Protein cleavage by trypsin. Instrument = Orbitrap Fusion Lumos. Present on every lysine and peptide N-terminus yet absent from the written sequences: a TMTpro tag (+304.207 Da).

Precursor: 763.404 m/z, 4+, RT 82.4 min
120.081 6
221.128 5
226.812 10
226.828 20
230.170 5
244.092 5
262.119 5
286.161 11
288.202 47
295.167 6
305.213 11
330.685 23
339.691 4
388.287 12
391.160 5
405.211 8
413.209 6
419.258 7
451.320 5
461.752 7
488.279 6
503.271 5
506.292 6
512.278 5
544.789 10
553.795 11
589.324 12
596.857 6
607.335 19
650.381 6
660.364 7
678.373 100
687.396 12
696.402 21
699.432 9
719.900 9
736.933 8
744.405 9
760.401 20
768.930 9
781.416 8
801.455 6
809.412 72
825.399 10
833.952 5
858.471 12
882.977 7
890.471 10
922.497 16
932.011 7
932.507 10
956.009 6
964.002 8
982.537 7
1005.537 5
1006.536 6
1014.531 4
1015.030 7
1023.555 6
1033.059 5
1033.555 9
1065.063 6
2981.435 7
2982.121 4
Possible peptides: {"NSTAMLTTFNEVNMKPIM[Oxidation]DLR": 0.95}
Modified residues: oxidation on M18
Calculated monoisotopic mass: 3049.5896 Da
Cleavages seen: 13 of 20
Stretches of unproven order: N10-E11, V12-M14, P16-D19, L20-R21
Assigned peaks: 288.202 is y2 | 760.401 is y6 | 596.857 is y7++ | 768.930 is y10++ | 890.471 is y12++ | 964.002 is y13++ | 1014.531 is y14++ | 1065.063 is y15++ | 419.258 is b1 | 506.292 is b2 | 607.335 is b3 | 678.373 is b4 | 809.412 is b5 | 922.497 is b6 | 1023.555 is b7 | 696.402 is y6-CH4SO | 736.933 is y10-CH4SO++ | 858.471 is y12-CH4SO++ | 932.011 is y13-CH4SO++ | 982.537 is y14-CH4SO++ | 1033.059 is y15-CH4SO++ | 488.279 is b2-H2O | 589.324 is b3-H2O | 660.364 is b4-H2O | 1005.537 is b7-H2O | 650.381 is a4 | 781.416 is a5 | 244.092 is NE internal | 262.119 is FN internal | 391.160 is FNE internal | 120.081 is immonium F | 305.213 is tag ion | 932.507 is y13-CH4SO++ M+1 | 1006.536 is b7-H2O M+1 | 1015.030 is y14++ M+1 | 1033.555 is y15-CH4SO++ M+1